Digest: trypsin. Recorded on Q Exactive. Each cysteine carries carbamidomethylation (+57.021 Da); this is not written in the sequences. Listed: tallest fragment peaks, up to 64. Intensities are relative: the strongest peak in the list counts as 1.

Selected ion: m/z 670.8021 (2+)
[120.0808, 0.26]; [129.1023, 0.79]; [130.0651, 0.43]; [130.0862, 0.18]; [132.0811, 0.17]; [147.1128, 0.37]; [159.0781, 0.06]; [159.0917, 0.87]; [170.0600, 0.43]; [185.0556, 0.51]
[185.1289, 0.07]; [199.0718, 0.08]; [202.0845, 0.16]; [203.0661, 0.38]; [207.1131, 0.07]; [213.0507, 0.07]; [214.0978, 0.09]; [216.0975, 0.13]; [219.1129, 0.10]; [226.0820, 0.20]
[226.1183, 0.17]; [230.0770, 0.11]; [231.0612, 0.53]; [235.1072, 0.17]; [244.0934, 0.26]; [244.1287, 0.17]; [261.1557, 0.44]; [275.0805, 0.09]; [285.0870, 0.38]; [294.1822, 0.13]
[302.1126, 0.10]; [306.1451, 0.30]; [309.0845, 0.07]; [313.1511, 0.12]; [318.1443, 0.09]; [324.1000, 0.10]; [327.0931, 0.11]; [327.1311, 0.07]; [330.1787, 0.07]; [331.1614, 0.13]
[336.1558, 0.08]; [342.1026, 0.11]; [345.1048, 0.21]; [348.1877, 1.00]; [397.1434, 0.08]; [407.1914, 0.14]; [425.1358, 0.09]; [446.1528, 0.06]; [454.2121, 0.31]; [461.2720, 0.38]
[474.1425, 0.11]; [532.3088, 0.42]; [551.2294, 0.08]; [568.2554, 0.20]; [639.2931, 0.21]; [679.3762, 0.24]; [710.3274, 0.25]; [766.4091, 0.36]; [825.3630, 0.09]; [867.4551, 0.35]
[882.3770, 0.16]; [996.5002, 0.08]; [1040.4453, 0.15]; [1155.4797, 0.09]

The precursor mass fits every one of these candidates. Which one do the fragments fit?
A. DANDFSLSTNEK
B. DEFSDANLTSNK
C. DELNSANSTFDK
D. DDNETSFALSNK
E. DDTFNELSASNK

Candidate D. Counting the matched b and y ions gives 1 for A, 3 for B, 1 for C, 12 for D and 4 for E.

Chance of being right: 99%
Peak annotations:
147.1128 → y1
261.1557 → y2
348.1877 → y3
461.2720 → y4
532.3088 → y5
679.3762 → y6
766.4091 → y7
867.4551 → y8
996.5002 → y9
231.0612 → b2
345.1048 → b3
474.1425 → b4
129.1023 → y1-H2O
130.0862 → y1-NH3
244.1287 → y2-NH3
330.1787 → y3-H2O
331.1614 → y3-NH3
213.0507 → b2-H2O
327.0931 → b3-H2O
203.0661 → a2
446.1528 → a4
185.1289 → int. AL
207.1131 → int. SF-CO
216.0975 → int. NE-CO
219.1129 → int. FA
226.0820 → int. NE-H2O
230.0770 → int. DN
235.1072 → int. SF
244.0934 → int. NE
306.1451 → int. SFA
318.1443 → int. TSF-H2O
336.1558 → int. TSF
407.1914 → int. TSFA
120.0808 → imm(F)
Likely also present: WDGTGDAANCFK/2 at m/z 671.28, with y2 294.1822, b2 302.1126, y3 454.2121, y4 568.2554, y5 639.2931, y6 710.3274, y8 882.3770, y10 1040.4453, y11 1155.4797